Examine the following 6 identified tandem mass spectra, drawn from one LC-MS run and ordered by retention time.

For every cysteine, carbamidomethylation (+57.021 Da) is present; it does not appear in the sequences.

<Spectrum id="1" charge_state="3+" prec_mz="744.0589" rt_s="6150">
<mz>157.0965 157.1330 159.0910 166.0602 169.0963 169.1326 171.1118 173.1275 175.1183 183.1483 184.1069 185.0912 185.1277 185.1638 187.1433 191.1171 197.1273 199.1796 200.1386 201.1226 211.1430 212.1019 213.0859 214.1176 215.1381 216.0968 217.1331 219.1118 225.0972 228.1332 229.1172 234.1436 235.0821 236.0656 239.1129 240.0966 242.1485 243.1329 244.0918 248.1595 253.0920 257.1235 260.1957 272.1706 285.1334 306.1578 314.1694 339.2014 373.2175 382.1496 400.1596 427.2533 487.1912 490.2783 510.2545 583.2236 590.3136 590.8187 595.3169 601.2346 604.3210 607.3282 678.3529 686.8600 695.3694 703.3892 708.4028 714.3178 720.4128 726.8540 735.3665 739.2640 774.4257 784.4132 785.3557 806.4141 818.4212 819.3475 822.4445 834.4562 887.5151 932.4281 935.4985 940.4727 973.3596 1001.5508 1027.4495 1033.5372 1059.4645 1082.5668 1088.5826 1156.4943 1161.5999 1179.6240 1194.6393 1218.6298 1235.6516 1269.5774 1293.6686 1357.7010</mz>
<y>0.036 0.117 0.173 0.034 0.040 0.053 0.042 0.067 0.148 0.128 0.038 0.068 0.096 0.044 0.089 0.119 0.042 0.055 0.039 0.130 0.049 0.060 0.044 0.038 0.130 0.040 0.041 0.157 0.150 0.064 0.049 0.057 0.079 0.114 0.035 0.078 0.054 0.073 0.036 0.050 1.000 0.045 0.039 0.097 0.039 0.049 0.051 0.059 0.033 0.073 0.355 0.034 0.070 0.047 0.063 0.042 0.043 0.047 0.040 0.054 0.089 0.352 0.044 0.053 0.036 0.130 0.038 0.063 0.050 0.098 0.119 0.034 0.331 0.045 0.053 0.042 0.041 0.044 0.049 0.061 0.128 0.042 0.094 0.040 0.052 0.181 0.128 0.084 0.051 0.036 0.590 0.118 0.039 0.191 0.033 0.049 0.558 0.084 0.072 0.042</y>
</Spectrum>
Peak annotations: {"y1 +R": 175.1183, "y2 +P": 272.1706, "y3 +T": 373.2175, "y5 +PH": 607.3282, "y6 +L": 720.4128, "y7 +N": 834.4562, "y8 +T": 935.4985, "y9 +F": 1082.5668, "y10 +P": 1179.6240, "y10^2+": 590.3136, "y11 +N": 1293.6686, "y6-17": 703.3892, "y10-18": 1161.5999, "y12-17^2+": 695.3694, "b2-18": 212.1019, "b2-17": 213.0859, "b6-18": 678.3529, "b7-18": 806.4141, "b9-18": 1033.5372, "y10^2+ M+1": 590.8187}
Top candidate: QTPIQQQINPFTNLPHTPR [confident]
Bonds covered: 10 of 18; Neutral mass: 2229.155 Da; Residues the ladder does not order: Q1-I8, P15-H16
Looks chimeric with: DHFSNLAVNAIMR (2+), giving b2 253.0920, y2 306.1578, b3 400.1596, b4 487.1912, y4 490.2783, b5 601.2346, y5 604.3210, b6 714.3178, y7 774.4257, b7 785.3557, y8 887.5151, y9 1001.5508, y10 1088.5826, y11 1235.6516

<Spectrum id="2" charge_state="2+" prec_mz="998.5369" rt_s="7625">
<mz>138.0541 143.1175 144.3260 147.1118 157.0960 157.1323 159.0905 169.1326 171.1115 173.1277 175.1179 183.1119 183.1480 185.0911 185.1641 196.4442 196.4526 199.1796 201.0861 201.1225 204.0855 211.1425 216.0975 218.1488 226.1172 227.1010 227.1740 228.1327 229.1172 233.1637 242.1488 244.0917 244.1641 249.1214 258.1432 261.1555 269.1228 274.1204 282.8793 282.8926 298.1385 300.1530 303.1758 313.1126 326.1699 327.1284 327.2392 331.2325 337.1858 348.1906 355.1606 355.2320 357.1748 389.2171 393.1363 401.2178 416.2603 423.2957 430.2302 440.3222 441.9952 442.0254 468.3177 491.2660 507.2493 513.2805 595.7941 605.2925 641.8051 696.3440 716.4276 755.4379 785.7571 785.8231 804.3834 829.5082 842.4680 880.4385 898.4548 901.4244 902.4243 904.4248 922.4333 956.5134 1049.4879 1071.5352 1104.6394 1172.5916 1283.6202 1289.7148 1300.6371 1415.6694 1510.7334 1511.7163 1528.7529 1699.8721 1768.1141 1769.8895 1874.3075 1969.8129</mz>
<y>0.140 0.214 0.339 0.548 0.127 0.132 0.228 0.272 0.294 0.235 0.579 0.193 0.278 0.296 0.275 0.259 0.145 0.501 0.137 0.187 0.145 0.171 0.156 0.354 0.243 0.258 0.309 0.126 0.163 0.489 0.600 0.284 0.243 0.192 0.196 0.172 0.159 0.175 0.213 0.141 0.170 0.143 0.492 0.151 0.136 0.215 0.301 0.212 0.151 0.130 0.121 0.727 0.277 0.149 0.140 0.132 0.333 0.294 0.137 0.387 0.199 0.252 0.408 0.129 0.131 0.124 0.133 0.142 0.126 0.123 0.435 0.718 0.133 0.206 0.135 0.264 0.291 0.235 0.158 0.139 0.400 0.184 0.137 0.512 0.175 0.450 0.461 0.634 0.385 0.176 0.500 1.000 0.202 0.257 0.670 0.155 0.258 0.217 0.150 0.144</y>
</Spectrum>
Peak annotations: {"y1 +R": 175.1179, "y2 +Q": 303.1758, "y3 +I": 416.2603, "y6 +PEI": 755.4379, "y7 +S": 842.4680, "y8 +N": 956.5134, "y9 +D": 1071.5352, "y10 +T": 1172.5916, "y11 +Q": 1300.6371, "y16": 1769.8895, "b2 +LL": 227.1740, "y11-17": 1283.6202, "a2": 199.1796, "internal-LEG": 300.1530, "internal-IIQ": 355.2320}
Top candidate: LLEGLLGQTDNSPEIIQR [confident]
Bonds covered: 10 of 17; Neutral mass: 1995.059 Da; Residues the ladder does not order: E3-G7, P13-I15

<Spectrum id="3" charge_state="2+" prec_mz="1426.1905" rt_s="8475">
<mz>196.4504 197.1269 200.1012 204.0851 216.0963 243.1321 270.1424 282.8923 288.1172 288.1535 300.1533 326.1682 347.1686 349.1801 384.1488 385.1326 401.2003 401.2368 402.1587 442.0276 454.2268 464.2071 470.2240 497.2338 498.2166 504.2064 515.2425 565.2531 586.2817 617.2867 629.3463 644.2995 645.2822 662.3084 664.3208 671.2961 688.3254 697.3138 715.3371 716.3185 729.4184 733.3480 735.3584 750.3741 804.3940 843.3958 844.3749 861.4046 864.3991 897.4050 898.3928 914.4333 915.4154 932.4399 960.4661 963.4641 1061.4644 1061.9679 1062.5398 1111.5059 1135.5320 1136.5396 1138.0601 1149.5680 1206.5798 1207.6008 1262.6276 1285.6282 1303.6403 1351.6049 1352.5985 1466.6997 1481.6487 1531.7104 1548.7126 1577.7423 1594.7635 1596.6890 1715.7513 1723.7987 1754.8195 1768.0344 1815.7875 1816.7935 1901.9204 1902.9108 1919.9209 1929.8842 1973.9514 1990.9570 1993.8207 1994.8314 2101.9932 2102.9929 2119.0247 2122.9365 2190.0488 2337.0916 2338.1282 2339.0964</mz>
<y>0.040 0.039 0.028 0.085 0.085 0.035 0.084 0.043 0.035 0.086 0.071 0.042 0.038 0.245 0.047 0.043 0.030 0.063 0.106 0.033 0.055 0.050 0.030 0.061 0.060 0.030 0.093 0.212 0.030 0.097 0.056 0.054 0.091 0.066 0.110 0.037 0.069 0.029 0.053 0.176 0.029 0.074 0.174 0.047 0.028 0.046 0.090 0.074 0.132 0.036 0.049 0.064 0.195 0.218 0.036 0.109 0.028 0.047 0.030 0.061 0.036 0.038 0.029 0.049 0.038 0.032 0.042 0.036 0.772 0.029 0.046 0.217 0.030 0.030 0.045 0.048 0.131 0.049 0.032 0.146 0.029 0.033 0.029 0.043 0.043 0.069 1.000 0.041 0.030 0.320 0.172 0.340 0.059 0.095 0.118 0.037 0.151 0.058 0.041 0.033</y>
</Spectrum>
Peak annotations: {"y3 +SSR": 349.1801, "y4 +D": 464.2071, "y5 +T": 565.2531, "y6 +V": 664.3208, "y7 +A": 735.3584, "y8 +E": 864.3991, "y9 +V": 963.4641, "y10 +V": 1062.5398, "y11 +S": 1149.5680, "y12 +G": 1206.5798, "y13 +P": 1303.6403, "y14 +Y": 1466.6997, "y15 +Q": 1594.7635, "y16 +E": 1723.7987, "y18 +PV": 1919.9209, "y18^2+": 960.4661, "y19 +A": 1990.9570, "y20 +Q": 2119.0247, "y21 +A": 2190.0488, "b2 +NT": 216.0963, "b4 +GE": 402.1587, "b5 +L": 515.2425, "b6 +F": 662.3084, "b7 +A": 733.3480, "b8 +Q": 861.4046, "b9 +A": 932.4399, "b14": 1548.7126, "y13-18": 1285.6282, "y15-17": 1577.7423, "y18-18": 1901.9204, "y20-17": 2101.9932, "b4-18": 384.1488, "b4-17": 385.1326, "b5-18": 497.2338, "b5-17": 498.2166, "b6-18": 644.2995, "b6-17": 645.2822, "b7-18": 715.3371, "b7-17": 716.3185, "b8-18": 843.3958, "b8-17": 844.3749, "b9-18": 914.4333, "b9-17": 915.4154, "internal-PV": 197.1269, "internal-AQ": 200.1012, "internal-EL": 243.1321, "internal-TGE": 288.1172, "internal-GEL": 300.1533, "internal-PVE": 326.1682, "internal-FAQ": 347.1686, "internal-TGEL": 401.2003, "internal-PVEQ": 454.2268, "internal-PVEQY": 617.2867, "y18-18 M+1": 1902.9108, "y20-17 M+1": 2102.9929}
Top candidate: NTGELFAQAPVEQYPGSVVEAVTDSSR [confident]
Bonds covered: 21 of 26; Neutral mass: 2850.366 Da; Residues the ladder does not order: N1-T2, G3-E4, P10-V11, S25-R27

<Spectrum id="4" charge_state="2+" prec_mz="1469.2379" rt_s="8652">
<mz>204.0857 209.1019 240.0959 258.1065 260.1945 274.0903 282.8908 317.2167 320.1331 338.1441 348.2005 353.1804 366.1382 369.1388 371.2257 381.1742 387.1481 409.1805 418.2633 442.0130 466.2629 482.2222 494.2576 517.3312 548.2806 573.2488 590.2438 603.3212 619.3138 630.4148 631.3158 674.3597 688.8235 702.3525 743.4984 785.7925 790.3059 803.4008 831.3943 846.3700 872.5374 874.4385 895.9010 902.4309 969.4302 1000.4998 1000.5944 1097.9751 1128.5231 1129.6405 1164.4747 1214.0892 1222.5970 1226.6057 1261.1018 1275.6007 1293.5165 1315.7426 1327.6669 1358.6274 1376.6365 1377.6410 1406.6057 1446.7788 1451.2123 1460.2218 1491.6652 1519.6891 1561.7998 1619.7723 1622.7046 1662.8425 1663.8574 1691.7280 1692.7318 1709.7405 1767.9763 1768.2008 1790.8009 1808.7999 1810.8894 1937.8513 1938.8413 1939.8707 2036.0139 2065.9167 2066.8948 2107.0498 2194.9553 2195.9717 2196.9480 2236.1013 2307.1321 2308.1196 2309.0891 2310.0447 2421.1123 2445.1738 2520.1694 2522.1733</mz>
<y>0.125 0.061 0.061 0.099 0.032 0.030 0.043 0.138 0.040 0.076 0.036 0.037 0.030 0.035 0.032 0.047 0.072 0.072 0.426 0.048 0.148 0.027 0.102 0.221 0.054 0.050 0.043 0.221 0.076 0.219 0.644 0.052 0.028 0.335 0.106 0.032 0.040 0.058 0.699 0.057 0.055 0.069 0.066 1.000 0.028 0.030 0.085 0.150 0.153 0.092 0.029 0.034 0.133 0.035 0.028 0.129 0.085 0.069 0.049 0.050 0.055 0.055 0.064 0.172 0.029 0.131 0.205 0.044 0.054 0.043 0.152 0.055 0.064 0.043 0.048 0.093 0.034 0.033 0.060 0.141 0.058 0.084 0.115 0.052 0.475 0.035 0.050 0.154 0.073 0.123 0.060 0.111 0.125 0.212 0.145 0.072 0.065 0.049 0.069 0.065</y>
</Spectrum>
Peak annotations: {"y2 +IK": 260.1945, "y3 +G": 317.2167, "y4 +T": 418.2633, "y5 +V": 517.3312, "y6 +L": 630.4148, "y7 +I": 743.4984, "y8 +E": 872.5374, "y9 +Q": 1000.5944, "y10 +E": 1129.6405, "y12 +SV": 1315.7426, "y13 +M": 1446.7788, "y14 +D": 1561.7998, "y15 +T": 1662.8425, "y18 +PEF": 2036.0139, "y19 +A": 2107.0498, "y20 +E": 2236.1013, "y21 +A": 2307.1321, "y22^2+ +H": 1222.5970, "y24^2+ +PI": 1327.6669, "b4": 381.1742, "b5 +I": 494.2576, "b6 +H": 631.3158, "b7 +A": 702.3525, "b8 +E": 831.3943, "b9 +A": 902.4309, "b11 +PE": 1128.5231, "b12 +F": 1275.6007, "b13 +T": 1376.6365, "b13^2+": 688.8235, "b14 +D": 1491.6652, "b15 +M": 1622.7046, "b16 +S": 1709.7405, "b17 +V": 1808.7999, "b18 +E": 1937.8513, "b18^2+": 969.4302, "b19 +Q": 2065.9167, "b20 +E": 2194.9553, "b20^2+": 1097.9751, "b22 +IL": 2421.1123, "b23 +V": 2520.1694, "y22-17^2+": 1214.0892, "b13-18": 1358.6274, "b16-18": 1691.7280, "b16-18^2+": 846.3700, "b17-18": 1790.8009, "b17-18^2+": 895.9010, "a4": 353.1804, "a5": 466.2629, "a6": 603.3212, "a7": 674.3597, "a8": 803.4008, "a9": 874.4385, "precursor-18^2+": 1460.2218, "internal-HA": 209.1019, "internal-EQ-18": 240.0959, "internal-EQ": 258.1065, "internal-HAE-18": 320.1331, "internal-HAE": 338.1441, "internal-PIH": 348.2005, "internal-EQE-18": 369.1388, "internal-LVTG": 371.2257, "internal-EQE": 387.1481, "internal-HAEA": 409.1805, "internal-PIHAE": 548.2806, "internal-PEFTD": 590.2438, "internal-PIHAEA": 619.3138, "b13 M+1": 1377.6410, "y15 M+1": 1663.8574, "b16-18 M+1": 1692.7318, "b18 M+1": 1938.8413, "b20 M+1": 2195.9717, "y21 M+1": 2308.1196}
Top candidate: [Gln->pyro-Glu]-QTAPIHAEAPEFTDMSVEQEILVTGIK [confident]
Bonds covered: 22 of 26; Neutral mass: 2936.461 Da; Residues the ladder does not order: Q1-A3, P10-E11, I26-K27

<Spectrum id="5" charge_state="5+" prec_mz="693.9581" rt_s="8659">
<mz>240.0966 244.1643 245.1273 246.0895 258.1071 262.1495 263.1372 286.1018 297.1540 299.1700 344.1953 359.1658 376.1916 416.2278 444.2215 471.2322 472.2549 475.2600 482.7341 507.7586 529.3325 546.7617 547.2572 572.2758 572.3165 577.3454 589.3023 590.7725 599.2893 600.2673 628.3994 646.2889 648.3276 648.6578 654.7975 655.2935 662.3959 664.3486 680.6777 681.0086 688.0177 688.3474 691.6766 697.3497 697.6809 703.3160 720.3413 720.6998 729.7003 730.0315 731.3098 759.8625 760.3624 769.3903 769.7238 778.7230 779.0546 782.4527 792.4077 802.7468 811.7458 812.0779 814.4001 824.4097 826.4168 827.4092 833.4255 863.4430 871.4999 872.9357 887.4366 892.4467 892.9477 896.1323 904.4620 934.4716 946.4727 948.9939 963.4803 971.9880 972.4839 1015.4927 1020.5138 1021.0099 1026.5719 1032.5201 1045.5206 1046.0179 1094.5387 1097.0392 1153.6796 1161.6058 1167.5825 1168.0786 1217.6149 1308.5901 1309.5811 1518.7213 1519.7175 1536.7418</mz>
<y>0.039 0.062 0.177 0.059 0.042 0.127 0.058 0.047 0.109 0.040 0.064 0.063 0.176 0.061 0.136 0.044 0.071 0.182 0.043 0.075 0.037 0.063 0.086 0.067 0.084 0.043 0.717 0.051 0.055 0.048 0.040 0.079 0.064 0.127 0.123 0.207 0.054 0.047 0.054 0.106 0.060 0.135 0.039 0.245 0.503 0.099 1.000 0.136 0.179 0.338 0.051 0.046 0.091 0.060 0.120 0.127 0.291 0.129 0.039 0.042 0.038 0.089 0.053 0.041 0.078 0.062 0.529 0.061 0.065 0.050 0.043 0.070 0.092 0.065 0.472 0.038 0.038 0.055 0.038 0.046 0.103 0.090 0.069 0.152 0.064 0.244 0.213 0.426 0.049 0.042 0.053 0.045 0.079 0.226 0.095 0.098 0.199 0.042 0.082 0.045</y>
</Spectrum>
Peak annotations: {"y2 +SR": 262.1495, "y3 +N": 376.1916, "y4 +V": 475.2600, "y5 +N": 589.3023, "y6 +M": 720.3413, "y7 +L": 833.4255, "y8 +A": 904.4620, "y9 +Q": 1032.5201, "b2 +YV": 263.1372, "b4 +AH": 471.2322, "b5 +Q": 599.2893, "b7 +VE": 827.4092, "b8^2+ +H": 482.7341, "b9^2+ +E": 547.2572, "b10^2+ +S": 590.7725, "b11 +E": 1309.5811, "b11^2+": 655.2935, "b13 +PL": 1519.7175, "b13^2+": 760.3624, "b14^2+ +K": 824.4097, "b15^2+ +P": 872.9357, "b18^2+ +GAA": 972.4839, "b18^3+": 648.6578, "b19^2+ +F": 1046.0179, "b19^3+": 697.6809, "b20^2+ +P": 1094.5387, "b20^3+": 730.0315, "b21^2+ +F": 1168.0786, "b21^3+": 779.0546, "b22^2+ +V": 1217.6149, "b22^3+": 812.0779, "y3-17": 359.1658, "y5-17": 572.2758, "y6-17": 703.3160, "y8-17": 887.4366, "y8-17^2+": 444.2215, "y9-17": 1015.4927, "y9-18^2+": 507.7586, "b2-18": 245.1273, "b11-18^2+": 646.2889, "b16-18^2+": 892.4467, "b18-18^2+": 963.4803, "internal-MN": 246.0895, "internal-PGAA": 297.1540, "internal-VQA": 299.1700, "internal-PFV": 344.1953, "internal-PFVQ": 472.2549, "b16-18^2+ M+1": 892.9477}
Top candidate: YVAHQVEHESEPLKPGAAFPFVQALMNVNSR [fairly confident]
Bonds covered: 23 of 30; Neutral mass: 3464.754 Da; Residues the ladder does not order: Y1-V2, A3-H4, V6-E7, P12-L13, G16-A18, S30-R31

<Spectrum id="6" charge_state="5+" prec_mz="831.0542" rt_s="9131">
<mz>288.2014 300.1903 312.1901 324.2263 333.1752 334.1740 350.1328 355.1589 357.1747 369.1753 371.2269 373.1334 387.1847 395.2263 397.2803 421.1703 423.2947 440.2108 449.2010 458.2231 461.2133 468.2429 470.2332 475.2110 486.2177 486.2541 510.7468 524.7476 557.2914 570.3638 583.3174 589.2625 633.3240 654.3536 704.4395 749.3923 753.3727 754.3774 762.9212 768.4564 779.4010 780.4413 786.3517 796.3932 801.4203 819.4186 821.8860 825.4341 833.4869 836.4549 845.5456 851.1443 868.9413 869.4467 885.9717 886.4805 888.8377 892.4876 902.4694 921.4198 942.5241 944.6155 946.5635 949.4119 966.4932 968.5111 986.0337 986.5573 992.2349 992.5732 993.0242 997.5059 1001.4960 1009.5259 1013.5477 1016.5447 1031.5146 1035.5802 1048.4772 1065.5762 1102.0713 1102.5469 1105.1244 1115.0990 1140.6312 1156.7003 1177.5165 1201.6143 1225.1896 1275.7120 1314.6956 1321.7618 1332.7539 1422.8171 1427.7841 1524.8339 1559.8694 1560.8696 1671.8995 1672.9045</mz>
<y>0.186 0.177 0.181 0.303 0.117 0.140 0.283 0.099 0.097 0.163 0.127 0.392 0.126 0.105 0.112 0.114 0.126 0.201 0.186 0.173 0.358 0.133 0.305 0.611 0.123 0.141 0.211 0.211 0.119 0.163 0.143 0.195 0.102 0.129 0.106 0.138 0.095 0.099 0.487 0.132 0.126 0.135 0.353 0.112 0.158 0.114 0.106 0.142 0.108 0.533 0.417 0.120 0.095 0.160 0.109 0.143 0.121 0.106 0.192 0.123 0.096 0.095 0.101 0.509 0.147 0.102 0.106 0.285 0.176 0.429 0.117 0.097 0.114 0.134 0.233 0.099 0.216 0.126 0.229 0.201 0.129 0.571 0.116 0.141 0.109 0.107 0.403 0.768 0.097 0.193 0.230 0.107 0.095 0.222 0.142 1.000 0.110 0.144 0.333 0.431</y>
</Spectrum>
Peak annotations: {"y7": 845.5456, "y8 +V": 944.6155, "y11 +ETF": 1321.7618, "y12 +T": 1422.8171, "y13 +H": 1559.8694, "y13^2+": 780.4413, "y22^2+": 1225.1896, "y23^2+ +T": 1275.7120, "y27^3+": 992.2349, "b7": 786.3517, "b8 +Y": 949.4119, "b8^2+": 475.2110, "b9 +V": 1048.4772, "b9^2+": 524.7476, "b10 +E": 1177.5165, "b10^2+": 589.2625, "a8": 921.4198, "internal-PTI": 312.1901, "internal-PIL": 324.2263, "internal-ALIV": 397.2803, "internal-VPIL": 423.2947, "y27^3+ M+1": 992.5732, "y13 M+1": 1560.8696}
Top candidate: VM[Oxidation]DRPGNYVEPTIITGLAHDALIVHTETFVPILYVLK [fairly confident]
Bonds covered: 11 of 36; Neutral mass: 4150.235 Da; Residues the ladder does not order: V1-N7, P11-I14, G16-V24, E27-F29, P31-K37

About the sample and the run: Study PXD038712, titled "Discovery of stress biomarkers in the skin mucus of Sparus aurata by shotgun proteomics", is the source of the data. The sample originates from Sparus aurata. Experimental condition: material: skin mucus; treatment: hypoxia. The enzyme used for digestion was trypsin. The experiment used Q Exactive as its mass spectrometer.